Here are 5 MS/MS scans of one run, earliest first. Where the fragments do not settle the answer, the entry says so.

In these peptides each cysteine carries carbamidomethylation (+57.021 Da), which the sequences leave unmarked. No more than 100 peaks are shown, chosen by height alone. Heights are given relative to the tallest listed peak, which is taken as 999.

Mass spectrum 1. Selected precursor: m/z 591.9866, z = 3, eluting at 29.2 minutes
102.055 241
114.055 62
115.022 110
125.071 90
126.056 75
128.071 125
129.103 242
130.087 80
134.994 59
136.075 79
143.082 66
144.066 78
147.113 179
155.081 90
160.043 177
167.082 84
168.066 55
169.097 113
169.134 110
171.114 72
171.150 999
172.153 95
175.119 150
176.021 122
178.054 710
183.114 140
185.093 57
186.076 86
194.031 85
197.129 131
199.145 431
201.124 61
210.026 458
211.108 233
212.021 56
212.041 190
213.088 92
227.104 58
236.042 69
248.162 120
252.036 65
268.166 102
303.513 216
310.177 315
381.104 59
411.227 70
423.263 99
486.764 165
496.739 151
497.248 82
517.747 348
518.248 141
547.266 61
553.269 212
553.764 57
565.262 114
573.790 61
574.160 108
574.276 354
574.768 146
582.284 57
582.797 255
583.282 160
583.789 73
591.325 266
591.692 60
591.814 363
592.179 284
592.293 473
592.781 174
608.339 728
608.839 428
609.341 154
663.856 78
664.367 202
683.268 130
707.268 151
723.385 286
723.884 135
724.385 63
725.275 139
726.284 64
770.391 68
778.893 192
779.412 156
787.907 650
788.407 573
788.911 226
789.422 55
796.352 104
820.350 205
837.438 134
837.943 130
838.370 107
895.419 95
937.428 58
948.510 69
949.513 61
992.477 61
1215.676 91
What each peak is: 147.113 y1 +K, 248.162 y2 +T, 948.510 y10, 1215.676 y13 +PGI, 608.339 y13 2+, 723.385 y15 2+ +TE, 787.907 y16 2+ +E, 837.438 y17 2+ +V, 199.145 b2 +VV, 129.103 y1-H2O, 130.087 y1-NH3, 663.856 y14-H2O 2+, 778.893 y16-H2O 2+, 310.177 b3-H2O, 411.227 b4-H2O, 171.150 a2, 268.166 PGI internal, 102.055 immonium E, 172.153 a2 isotope, 608.839 y13 2+ isotope, 609.341 y13 2+ 2nd isotope, 723.884 y15 2+ isotope, 724.385 y15 2+ 2nd isotope, 788.407 y16 2+ isotope, 788.911 y16 2+ 2nd isotope, 837.943 y17 2+ isotope, 949.513 y10 isotope
Interpretation: VVETEPGIKGNTATGATK via the M+1 peak 90%
Elemental formula: C75H129N21O28
Bond coverage: 7 of 17
Order not fixed by the main ion series: T4-E5, P6-I8, K9-A16

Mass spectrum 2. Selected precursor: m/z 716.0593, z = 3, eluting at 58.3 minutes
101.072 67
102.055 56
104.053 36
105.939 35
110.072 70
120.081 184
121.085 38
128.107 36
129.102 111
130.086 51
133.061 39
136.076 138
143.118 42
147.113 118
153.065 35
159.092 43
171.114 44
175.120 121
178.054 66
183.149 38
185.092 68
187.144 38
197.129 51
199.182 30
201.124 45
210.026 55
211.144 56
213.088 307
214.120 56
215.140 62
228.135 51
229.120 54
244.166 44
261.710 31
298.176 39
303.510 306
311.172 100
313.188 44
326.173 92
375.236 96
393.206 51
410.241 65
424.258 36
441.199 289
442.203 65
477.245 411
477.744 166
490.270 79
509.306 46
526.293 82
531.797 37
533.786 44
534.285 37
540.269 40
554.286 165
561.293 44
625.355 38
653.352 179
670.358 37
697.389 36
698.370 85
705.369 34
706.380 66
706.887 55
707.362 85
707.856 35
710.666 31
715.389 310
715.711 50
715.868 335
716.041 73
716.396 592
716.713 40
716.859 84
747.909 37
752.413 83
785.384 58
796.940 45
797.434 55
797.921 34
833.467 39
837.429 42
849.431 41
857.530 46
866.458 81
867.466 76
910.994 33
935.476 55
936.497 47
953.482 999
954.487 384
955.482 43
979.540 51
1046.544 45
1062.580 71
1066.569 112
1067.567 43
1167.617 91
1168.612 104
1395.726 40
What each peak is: nothing assigned
Interpretation: unassigned

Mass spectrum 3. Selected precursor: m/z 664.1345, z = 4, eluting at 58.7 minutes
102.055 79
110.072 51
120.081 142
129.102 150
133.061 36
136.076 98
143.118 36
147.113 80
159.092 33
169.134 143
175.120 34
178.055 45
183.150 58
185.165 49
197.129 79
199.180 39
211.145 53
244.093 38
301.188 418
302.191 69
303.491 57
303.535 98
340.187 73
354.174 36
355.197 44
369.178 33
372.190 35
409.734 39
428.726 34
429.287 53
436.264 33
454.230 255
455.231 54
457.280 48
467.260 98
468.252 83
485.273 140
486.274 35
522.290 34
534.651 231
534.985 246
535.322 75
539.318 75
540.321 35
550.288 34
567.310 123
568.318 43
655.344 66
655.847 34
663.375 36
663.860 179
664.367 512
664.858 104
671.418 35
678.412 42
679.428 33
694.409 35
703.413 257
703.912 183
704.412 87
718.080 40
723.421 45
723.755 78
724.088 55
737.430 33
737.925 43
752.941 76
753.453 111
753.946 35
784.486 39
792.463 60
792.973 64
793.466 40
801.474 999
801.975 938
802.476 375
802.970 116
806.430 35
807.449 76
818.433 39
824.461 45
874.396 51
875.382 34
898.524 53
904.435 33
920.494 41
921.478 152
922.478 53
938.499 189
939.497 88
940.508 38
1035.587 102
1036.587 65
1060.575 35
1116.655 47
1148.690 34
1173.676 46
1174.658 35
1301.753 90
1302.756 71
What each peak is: 147.113 y1 +K, 301.188 y3 +PG, 429.287 y4 +K, 671.418 y6 +EL, 784.486 y7 +I, 898.524 y8 +N, 1035.587 y9 +H, 1148.690 y10 +I, 703.413 y13 2+ +GTV, 752.941 y14 2+ +V, 801.474 y15 2+ +P, 534.651 y15 3+, 723.755 y20 3+, 372.190 b4, 485.273 b5 +L, 824.461 b8 +PLE, 694.409 y13-H2O 2+, 792.463 y15-H2O 2+, 792.973 y15-NH3 2+, 354.174 b4-H2O, 467.260 b5-H2O, 468.252 b5-NH3, 806.430 b8-H2O, 921.478 b9-H2O, 129.102 a2, 457.280 a5, 169.134 PV-CO internal, 183.150 LP-CO internal, 197.129 PV internal, 211.145 LP internal, 340.187 PLE internal, 355.197 PVGT internal, 102.055 immonium E, 110.072 immonium H, 302.191 y3 isotope, 486.274 b5 isotope, 534.985 y15 3+ isotope, 535.322 y15 3+ 2nd isotope, 703.912 y13 2+ isotope, 704.412 y13 2+ 2nd isotope, 724.088 y20 3+ isotope, 801.975 y15 2+ isotope, 802.476 y15 2+ 2nd isotope, 922.478 b9-H2O isotope, 1036.587 y9 isotope
Interpretation: VGNTLPLEN[Deamidated]IPVGTVIHNIELKPGK 60% or VGNTLPLENIPVGTVIHNIELKPGK via the M+1 peak 30%
The extra dalton could be deamidation or an isotope peak.

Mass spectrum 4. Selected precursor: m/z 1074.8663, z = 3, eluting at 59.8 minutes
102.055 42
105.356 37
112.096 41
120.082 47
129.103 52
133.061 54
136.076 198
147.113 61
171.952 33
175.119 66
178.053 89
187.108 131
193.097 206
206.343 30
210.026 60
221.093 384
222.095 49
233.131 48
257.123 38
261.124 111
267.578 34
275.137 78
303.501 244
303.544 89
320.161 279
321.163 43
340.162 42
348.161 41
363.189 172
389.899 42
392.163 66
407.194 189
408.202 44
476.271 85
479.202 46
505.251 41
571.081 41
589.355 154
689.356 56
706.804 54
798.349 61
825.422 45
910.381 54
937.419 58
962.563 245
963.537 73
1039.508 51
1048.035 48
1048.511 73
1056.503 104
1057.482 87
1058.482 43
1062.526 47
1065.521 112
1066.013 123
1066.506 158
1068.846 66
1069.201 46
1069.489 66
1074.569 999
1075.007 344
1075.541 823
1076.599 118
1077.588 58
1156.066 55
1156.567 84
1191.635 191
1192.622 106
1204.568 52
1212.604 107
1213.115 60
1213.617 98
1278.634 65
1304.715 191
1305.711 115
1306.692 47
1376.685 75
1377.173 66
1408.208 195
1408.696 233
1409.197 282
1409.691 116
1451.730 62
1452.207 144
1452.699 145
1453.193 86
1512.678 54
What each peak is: 147.113 y1 +K, 363.189 y3 +TD, 476.271 y4 +I, 589.355 y5 +L, 962.563 y8 +PYI, 1076.599 y9 +N, 1191.635 y10 +D, 1304.715 y11 +L, 1048.035 y18 2+, 1156.066 y20 2+ +TD, 1212.604 y21 2+ +I, 1408.208 y24 2+ +PYM, 1451.730 y25 2+ +S, 221.093 b2 +GY, 320.161 b3 +V, 407.194 b4 +S, 798.349 b7 +PYM, 129.103 y1-H2O, 1039.508 y18-NH3 2+, 193.097 a2, 1068.846 precursor-NH3 3+, 187.108 VS internal, 233.131 PY-CO internal, 261.124 PY internal, 392.163 PYM internal, 505.251 PYMI internal, 102.055 immonium E, 136.076 immonium Y, 222.095 b2 isotope, 321.163 b3 isotope, 1156.567 y20 2+ isotope, 1213.115 y21 2+ isotope, 1213.617 y21 2+ 2nd isotope, 1305.711 y11 isotope
Interpretation: GYVSPYMITDTDKM[Oxidation]EAVLDNPYILITDK via the M+1 peak 99%
Elemental formula: C144H225N31O48S2
Bond coverage: 14 of 27
Protein match: Chaperonin GroEL (groL, A0ABT6TC91)
Position in protein: 196-223
Order not fixed by the main ion series: G1-Y2, P5-M7, T9-D10, T11-V17, P21-I23, T26-D27

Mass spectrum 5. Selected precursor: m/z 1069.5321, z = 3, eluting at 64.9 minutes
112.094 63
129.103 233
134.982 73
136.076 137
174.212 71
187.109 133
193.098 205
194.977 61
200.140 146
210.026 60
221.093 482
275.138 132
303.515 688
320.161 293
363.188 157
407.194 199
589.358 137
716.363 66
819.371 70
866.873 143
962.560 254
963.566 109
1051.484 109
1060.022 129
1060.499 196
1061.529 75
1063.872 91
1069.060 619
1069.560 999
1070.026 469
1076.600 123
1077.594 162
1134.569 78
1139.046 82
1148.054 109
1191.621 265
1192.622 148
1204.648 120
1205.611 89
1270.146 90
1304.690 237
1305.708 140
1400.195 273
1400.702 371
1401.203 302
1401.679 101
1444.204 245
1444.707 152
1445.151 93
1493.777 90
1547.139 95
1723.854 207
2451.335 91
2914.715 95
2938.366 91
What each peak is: 363.188 y3 +TDK, 589.358 y5 +LI, 962.560 y8 +PYI, 1076.600 y9 +N, 1191.621 y10 +D, 1270.146 y22 2+, 1400.195 y24 2+ +PY, 221.093 b2 +GY, 320.161 b3 +V, 407.194 b4 +S, 129.103 y1-H2O, 193.098 a2, 187.109 VS internal, 136.076 immonium Y, 963.566 y8 isotope, 1077.594 y9 isotope, 1192.622 y10 isotope, 1400.702 y24 2+ isotope, 1401.203 y24 2+ 2nd isotope
Interpretation: GYVSPYMITDTDKMEAVLDNPYILITDK via the M+1 peak 90%
Elemental formula: C144H225N31O47S2
Bond coverage: 9 of 27
Protein match: Chaperonin GroEL (groL, A0ABT6TC91)
Position in protein: 196-223
Order not fixed by the main ion series: G1-Y2, P5-Y6, M7-L18, P21-I23, T26-K28

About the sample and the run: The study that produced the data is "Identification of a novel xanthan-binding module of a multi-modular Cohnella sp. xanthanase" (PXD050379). The sample is from Cohnella sp. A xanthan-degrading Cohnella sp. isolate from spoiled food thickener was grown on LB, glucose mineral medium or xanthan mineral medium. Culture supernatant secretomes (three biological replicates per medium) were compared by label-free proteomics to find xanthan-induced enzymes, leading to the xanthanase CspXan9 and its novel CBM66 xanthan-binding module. Peptides were produced with trypsin as the protease. Instrument used: Q Exactive HF. Fragmentation used: HCD.